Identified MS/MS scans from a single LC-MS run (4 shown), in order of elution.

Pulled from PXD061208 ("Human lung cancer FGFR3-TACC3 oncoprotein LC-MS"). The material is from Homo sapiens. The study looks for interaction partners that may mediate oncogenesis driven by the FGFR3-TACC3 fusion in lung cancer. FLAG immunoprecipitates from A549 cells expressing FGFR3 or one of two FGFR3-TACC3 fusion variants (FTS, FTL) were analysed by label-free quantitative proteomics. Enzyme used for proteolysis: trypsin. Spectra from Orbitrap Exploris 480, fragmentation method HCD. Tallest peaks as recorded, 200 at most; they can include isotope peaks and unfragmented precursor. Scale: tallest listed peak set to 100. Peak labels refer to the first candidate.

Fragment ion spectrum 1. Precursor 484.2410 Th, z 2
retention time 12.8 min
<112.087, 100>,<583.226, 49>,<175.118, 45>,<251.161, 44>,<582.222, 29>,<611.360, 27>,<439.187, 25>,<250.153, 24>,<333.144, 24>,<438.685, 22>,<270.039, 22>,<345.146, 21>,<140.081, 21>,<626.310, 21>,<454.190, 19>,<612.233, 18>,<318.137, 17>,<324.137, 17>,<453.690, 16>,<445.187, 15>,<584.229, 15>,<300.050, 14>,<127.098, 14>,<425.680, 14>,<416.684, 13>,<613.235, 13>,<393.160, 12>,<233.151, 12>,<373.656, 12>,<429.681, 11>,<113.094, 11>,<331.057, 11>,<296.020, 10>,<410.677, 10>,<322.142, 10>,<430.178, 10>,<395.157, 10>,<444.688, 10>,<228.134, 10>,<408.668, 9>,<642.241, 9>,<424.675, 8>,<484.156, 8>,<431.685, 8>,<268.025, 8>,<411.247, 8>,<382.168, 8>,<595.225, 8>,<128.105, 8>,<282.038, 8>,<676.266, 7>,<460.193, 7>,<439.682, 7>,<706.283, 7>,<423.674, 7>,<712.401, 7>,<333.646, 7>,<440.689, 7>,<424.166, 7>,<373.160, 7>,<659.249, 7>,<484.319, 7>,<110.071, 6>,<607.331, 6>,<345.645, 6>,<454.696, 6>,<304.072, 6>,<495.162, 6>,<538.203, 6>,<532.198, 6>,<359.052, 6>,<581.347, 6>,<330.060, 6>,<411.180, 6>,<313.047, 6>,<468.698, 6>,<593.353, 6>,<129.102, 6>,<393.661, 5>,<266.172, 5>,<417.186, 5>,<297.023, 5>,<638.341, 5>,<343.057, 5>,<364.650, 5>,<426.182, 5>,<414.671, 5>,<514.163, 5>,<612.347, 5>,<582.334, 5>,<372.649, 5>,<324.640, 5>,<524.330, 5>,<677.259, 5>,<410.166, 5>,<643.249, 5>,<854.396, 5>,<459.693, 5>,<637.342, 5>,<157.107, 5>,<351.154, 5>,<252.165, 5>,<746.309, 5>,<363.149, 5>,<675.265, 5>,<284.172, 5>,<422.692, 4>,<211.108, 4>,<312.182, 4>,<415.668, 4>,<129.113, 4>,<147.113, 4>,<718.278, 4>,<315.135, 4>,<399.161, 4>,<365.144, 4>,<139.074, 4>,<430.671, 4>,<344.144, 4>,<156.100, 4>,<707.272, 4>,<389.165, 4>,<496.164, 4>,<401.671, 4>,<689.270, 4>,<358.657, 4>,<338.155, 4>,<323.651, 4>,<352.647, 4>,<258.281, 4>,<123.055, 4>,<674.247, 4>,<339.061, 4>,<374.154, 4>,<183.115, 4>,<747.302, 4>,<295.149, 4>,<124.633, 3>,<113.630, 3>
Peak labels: y1+ +K = 147.11, y2+ +H = 284.17, y5+ +PAC[+71.0371] = 626.31, y7+ +NN = 854.40, b2+ +IN = 228.13, y1-H2O+ = 129.10, b2-NH3+ = 211.11, imm H = 110.07
Top hit: INNPAC[+71.0371]HK, highly likely
Protein match: Putative ATP-dependent RNA helicase DHX57 (DHX57, Q6P158); Organism: Homo sapiens

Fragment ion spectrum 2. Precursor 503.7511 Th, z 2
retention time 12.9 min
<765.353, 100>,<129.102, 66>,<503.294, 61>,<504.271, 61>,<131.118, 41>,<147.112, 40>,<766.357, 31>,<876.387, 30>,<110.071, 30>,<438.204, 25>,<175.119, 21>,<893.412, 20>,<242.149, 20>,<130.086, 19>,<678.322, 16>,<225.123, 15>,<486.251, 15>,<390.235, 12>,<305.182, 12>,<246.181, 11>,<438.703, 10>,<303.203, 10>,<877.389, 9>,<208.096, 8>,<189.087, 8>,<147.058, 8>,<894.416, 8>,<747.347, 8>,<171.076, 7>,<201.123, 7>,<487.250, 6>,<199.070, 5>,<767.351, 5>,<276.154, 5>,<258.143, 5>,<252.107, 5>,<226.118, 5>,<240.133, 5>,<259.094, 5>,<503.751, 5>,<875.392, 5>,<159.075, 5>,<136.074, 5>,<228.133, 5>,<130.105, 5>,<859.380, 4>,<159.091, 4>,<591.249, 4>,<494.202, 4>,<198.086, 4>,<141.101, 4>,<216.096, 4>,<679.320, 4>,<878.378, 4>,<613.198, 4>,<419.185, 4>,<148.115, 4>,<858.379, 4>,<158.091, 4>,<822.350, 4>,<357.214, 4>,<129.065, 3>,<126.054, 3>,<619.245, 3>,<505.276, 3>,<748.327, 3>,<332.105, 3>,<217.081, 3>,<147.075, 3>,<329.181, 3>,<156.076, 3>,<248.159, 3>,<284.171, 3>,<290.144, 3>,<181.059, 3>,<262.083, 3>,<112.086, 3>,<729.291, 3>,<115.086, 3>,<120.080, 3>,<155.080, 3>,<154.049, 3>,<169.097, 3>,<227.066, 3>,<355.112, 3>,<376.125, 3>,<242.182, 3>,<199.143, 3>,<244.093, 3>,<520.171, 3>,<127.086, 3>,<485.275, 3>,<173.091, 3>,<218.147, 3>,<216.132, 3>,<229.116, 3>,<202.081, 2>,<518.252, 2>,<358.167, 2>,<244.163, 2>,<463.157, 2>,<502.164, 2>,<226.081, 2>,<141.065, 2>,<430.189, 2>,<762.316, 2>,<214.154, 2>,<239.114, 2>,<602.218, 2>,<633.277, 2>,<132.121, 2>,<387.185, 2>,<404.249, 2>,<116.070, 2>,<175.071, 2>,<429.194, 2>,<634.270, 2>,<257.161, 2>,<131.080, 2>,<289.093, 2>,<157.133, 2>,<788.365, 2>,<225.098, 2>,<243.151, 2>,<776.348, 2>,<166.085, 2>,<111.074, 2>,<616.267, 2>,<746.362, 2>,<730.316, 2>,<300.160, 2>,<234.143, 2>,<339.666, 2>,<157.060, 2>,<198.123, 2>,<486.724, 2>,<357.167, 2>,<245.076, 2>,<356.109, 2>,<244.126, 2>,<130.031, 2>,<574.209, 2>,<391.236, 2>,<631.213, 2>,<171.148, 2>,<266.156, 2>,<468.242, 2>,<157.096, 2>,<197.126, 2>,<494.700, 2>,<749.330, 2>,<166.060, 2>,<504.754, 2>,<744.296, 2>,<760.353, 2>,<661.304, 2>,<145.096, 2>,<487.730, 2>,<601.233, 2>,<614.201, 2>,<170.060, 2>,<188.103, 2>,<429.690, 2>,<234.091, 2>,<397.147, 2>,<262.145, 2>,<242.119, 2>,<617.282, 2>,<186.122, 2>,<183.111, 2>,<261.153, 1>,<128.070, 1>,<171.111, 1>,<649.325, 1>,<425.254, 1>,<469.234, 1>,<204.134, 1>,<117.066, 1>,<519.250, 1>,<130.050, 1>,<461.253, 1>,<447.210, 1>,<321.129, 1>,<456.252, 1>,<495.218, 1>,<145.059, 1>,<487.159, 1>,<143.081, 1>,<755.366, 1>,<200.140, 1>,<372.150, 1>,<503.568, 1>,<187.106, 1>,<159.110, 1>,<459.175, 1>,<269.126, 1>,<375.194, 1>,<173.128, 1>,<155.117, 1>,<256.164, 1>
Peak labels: y1+ +K = 147.11, y2+ +V = 246.18, y3+ +G = 303.20, y4+ +S = 390.24, y6+ +C[+71.0371]N = 678.32, y6++ = 339.67, y7+ +S = 765.35, y8+ +Q = 893.41, y8++ = 447.21, b2+ +IQ = 242.15, b3+ +S = 329.18, y1-H2O+ = 129.10, y1-NH3+ = 130.09, y4-NH3++ = 187.11, y5-NH3++ = 244.13, y7-H2O+ = 747.35, y7-NH3+ = 748.33, y8-NH3+ = 876.39, y8-H2O++ = 438.20, b2-NH3+ = 225.12, b7-NH3+ = 744.30, a2+ = 214.15, p++ = 503.75, int SG-CO = 117.07, int SG = 145.06, int GV = 157.10, int QS-CO = 188.10, int QS-H2O = 198.09, int NS = 202.08, int QS = 216.10, int SC[+71.0371]-CO = 234.09, int SC[+71.0371] = 262.08, int C[+71.0371]N = 289.09, int SC[+71.0371]N = 376.13, int SC[+71.0371]NS = 463.16, y1+ iso1 = 148.12, b2+ iso1 = 243.15, y4+ iso1 = 391.24, y8-H2O++ iso1 = 438.70, y6+ iso1 = 679.32, y7-NH3+ iso1 = 749.33, y7+ iso1 = 766.36, y8-NH3+ iso1 = 877.39, y8+ iso1 = 894.42
Top hit: IQSC[+71.0371]NSGVK, highly likely
Protein match: PHD finger protein 3 (PHF3, Q92576); Organism: Homo sapiens

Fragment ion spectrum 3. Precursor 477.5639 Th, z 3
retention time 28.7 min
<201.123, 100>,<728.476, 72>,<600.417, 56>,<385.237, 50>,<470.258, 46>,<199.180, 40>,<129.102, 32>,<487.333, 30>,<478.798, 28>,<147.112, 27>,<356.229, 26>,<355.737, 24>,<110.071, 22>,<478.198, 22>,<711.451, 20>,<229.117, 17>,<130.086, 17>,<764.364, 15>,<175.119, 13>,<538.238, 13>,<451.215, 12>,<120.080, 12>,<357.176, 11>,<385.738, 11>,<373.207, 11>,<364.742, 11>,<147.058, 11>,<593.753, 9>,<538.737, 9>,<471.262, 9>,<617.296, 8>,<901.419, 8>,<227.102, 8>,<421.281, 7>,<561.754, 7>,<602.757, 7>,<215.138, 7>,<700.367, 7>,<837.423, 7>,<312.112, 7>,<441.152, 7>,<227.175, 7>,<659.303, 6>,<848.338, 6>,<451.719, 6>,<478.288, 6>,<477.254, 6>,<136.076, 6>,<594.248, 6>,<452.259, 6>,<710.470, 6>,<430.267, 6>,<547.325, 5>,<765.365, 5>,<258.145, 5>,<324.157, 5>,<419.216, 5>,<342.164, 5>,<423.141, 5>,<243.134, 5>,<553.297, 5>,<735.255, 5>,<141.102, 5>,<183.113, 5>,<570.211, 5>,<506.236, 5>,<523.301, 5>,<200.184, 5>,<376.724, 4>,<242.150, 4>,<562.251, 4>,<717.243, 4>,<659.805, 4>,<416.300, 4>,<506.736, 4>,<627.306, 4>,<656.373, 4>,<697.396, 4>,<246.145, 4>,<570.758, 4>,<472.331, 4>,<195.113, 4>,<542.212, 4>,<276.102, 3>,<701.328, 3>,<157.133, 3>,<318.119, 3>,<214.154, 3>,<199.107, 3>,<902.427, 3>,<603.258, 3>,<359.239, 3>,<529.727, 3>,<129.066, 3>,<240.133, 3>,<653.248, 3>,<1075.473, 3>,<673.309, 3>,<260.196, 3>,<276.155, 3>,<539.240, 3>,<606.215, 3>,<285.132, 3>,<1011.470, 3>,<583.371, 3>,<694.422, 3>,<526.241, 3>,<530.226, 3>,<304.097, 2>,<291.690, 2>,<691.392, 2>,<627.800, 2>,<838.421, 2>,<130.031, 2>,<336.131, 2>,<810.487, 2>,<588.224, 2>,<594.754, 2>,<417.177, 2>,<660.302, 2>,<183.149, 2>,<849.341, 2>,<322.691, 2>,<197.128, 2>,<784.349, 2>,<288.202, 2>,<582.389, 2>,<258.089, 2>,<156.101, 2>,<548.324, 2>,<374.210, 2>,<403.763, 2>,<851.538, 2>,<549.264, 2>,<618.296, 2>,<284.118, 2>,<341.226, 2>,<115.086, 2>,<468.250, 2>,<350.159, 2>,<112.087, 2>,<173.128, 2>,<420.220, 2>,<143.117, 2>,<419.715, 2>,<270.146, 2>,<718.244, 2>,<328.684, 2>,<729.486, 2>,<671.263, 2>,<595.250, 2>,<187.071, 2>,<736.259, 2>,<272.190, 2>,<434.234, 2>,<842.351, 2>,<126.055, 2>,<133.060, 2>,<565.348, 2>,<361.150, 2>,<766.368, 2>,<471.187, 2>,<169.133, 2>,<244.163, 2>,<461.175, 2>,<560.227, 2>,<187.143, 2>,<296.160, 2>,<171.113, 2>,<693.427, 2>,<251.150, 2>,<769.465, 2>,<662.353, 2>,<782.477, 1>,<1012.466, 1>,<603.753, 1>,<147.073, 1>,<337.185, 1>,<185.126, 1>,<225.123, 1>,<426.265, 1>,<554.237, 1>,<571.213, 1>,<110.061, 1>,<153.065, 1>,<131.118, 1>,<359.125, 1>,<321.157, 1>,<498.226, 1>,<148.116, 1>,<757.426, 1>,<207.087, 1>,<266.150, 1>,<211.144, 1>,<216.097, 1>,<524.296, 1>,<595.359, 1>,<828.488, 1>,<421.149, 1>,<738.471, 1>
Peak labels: y1+ +K = 147.11, y2+ +E = 276.16, y3+ +P = 373.21, y4+ +P = 470.26, y5+ +M[+15.9949] = 617.30, y6+ +F = 764.36, y7+ +H = 901.42, y7++ = 451.22, y8+ +C[+71.0371] = 1075.47, y8++ = 538.24, y9++ +E = 602.76, y10++ +L = 659.30, b2+ +LL = 227.18, y1-H2O+ = 129.10, y1-NH3+ = 130.09, y2-H2O+ = 258.15, y5-CH4SO+ = 553.30, y6-CH4SO+ = 700.37, y7-CH4SO+ = 837.42, y7-CH4SO++ = 419.22, y8-CH4SO+ = 1011.47, y8-CH4SO++ = 506.24, y8-NH3++ = 529.73, y9-CH4SO++ = 570.76, y9-H2O++ = 593.75, a2+ = 199.18, int PPE = 324.16, int LEC[+71.0371] = 417.18, int EC[+71.0371]H-H2O = 423.14, int EC[+71.0371]H = 441.15, int M[+15.9949]PPE = 471.19, int LEC[+71.0371]H = 554.24, int EC[+71.0371]HF = 588.22, int C[+71.0371]HFM[+15.9949] = 606.22, imm H = 110.07, imm F = 120.08, y1+ iso1 = 148.12, a2+ iso1 = 200.18, y3+ iso1 = 374.21, y7-CH4SO++ iso1 = 419.72, y7-CH4SO++ iso2 = 420.22, y7++ iso1 = 451.72, y4+ iso1 = 471.26, y8-CH4SO++ iso1 = 506.74, y8-NH3++ iso1 = 530.23, y8++ iso1 = 538.74, y8++ iso2 = 539.24, y9++ iso1 = 603.26, y5+ iso1 = 618.30, y10++ iso1 = 659.81, y10++ iso2 = 660.30, y6+ iso1 = 765.37, y6+ iso2 = 766.37, y7-CH4SO+ iso1 = 838.42, y7+ iso1 = 902.43, y8-CH4SO+ iso1 = 1012.47
Top hit: LLEC[+71.0371]HFM[+15.9949]PPEK, highly likely
Protein match: MKI67 FHA domain-interacting nucleolar phosphoprotein (NIFK, Q9BYG3); Organism: Homo sapiens

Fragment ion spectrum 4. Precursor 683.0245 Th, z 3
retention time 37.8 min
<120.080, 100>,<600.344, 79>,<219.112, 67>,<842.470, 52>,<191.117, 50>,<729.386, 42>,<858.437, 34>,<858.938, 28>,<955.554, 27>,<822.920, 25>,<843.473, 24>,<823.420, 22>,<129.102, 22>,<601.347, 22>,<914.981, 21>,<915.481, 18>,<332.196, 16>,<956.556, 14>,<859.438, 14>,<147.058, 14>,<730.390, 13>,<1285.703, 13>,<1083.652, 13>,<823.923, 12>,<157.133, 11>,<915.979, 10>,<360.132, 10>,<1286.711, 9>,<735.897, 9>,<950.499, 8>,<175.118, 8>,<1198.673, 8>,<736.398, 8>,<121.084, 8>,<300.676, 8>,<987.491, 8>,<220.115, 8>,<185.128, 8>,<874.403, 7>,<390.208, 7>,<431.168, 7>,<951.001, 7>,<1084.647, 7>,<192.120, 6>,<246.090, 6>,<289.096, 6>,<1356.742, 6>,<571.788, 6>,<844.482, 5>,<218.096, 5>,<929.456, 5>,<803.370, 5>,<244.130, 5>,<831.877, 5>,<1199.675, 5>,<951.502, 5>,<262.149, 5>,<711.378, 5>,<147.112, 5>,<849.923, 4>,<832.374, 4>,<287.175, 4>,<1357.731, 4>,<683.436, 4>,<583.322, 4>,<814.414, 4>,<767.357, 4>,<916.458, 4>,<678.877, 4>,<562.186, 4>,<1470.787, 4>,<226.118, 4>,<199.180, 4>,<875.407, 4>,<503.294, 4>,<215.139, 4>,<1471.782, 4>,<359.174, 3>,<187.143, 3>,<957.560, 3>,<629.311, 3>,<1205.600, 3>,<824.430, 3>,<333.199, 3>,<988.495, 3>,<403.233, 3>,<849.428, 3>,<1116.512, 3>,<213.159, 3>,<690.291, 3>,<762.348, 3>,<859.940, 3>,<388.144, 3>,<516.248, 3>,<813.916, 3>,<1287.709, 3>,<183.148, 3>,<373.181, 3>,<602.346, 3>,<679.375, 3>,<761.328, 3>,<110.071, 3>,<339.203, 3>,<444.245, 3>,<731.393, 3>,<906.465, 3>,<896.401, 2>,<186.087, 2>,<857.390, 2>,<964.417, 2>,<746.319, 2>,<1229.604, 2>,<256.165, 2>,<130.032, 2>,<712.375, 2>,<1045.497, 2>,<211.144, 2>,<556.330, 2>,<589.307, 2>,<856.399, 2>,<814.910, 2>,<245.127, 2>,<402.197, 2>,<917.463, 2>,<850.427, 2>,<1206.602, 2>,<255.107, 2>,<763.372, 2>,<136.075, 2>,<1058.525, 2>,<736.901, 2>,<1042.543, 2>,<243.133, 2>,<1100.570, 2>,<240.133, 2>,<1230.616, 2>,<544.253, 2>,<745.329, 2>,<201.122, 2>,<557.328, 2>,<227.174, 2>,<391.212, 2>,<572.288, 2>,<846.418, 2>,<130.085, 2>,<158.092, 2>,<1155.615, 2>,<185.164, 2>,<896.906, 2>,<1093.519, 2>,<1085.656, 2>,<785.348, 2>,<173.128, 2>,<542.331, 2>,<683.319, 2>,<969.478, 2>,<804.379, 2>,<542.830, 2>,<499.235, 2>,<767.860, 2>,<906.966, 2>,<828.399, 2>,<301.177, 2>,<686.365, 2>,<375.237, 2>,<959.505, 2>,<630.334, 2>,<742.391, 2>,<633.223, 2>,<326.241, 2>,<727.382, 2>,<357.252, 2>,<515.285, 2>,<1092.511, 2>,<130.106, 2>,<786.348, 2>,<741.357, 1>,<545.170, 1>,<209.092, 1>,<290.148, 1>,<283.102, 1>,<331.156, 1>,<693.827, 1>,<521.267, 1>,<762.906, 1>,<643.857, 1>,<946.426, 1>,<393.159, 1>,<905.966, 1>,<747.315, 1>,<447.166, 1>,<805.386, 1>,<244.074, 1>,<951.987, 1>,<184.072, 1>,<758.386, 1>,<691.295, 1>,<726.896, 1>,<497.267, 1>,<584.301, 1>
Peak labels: y1+ +R = 175.12, y2+ +S = 262.15, y3+ +Q = 390.21, y4+ +I = 503.29, y5+ +P = 600.34, y5++ = 300.68, y6+ +E = 729.39, y7+ +I = 842.47, y8+ +I = 955.55, y9+ +K = 1083.65, y9++ = 542.33, y10+ +D = 1198.67, y11+ +S = 1285.70, y12+ +A = 1356.74, y12++ = 678.88, y13+ +N = 1470.79, y13++ = 735.90, y14++ +C[+71.0371] = 822.92, y15++ +A = 858.44, y16++ +L = 914.98, y17++ +A = 950.50, b2+ +FA = 219.11, b3+ +L = 332.20, b4+ +A = 403.23, b9+ = 964.42, b10+ +K = 1092.51, b11+ +I = 1205.60, y1-NH3+ = 158.09, y2-NH3+ = 245.13, y3-NH3+ = 373.18, y5-NH3+ = 583.32, y6-H2O+ = 711.38, y13-H2O++ = 726.90, y13-NH3++ = 727.38, y14-H2O++ = 813.92, y14-NH3++ = 814.41, y15-H2O++ = 849.43, y15-NH3++ = 849.92, y16-H2O++ = 905.97, y16-NH3++ = 906.47, b7-NH3+ = 745.33, a2+ = 191.12, a4+ = 375.24, int AL-CO = 157.13, int PI-CO = 183.15, int AL = 185.13, int NA = 186.09, int II-CO = 199.18, int PI = 211.14, int IE-CO = 215.14, int AC[+71.0371]-CO = 218.10, int II = 227.17, int IE = 243.13, int DK = 244.13, int AC[+71.0371] = 246.09, int ALA = 256.17, int C[+71.0371]N = 289.10, int PIQ = 339.20, int LAC[+71.0371] = 359.17, int AC[+71.0371]N = 360.13, int NASD = 388.14, int ASDK = 402.20, int AC[+71.0371]NA = 431.17, int SDKI = 444.25, int C[+71.0371]NAS = 447.17, imm F = 120.08, imm F iso1 = 121.08, a2+ iso1 = 192.12, b2+ iso1 = 220.12, y5++ iso1 = 301.18, b3+ iso1 = 333.20, y3+ iso1 = 391.21, y9++ iso1 = 542.83, y5+ iso1 = 601.35, y5+ iso2 = 602.35, y12++ iso1 = 679.38, y6-H2O+ iso1 = 712.38, y6+ iso1 = 730.39, y6+ iso2 = 731.39, y13++ iso1 = 736.40, y13++ iso2 = 736.90, y14-NH3++ iso1 = 814.91, y14++ iso1 = 823.42, y14++ iso2 = 823.92, y14++ iso3 = 824.43, y7+ iso1 = 843.47, y7+ iso2 = 844.48, y15-NH3++ iso1 = 850.43, y15++ iso1 = 858.94, y15++ iso2 = 859.44, y15++ iso3 = 859.94, y16-NH3++ iso1 = 906.97, y16++ iso1 = 915.48, y16++ iso2 = 915.98, y17++ iso1 = 951.00, y17++ iso2 = 951.50, y8+ iso1 = 956.56, y8+ iso2 = 957.56, y9+ iso1 = 1084.65, y9+ iso2 = 1085.66, b10+ iso1 = 1093.52, y10+ iso1 = 1199.68, b11+ iso1 = 1206.60, y11+ iso1 = 1286.71, y11+ iso2 = 1287.71, y13+ iso1 = 1471.78
Top hit: FALAC[+71.0371]NASDKIIEPIQSR, highly likely
Protein match: Replication factor C subunit 2 (RFC2, P35250); Organism: Homo sapiens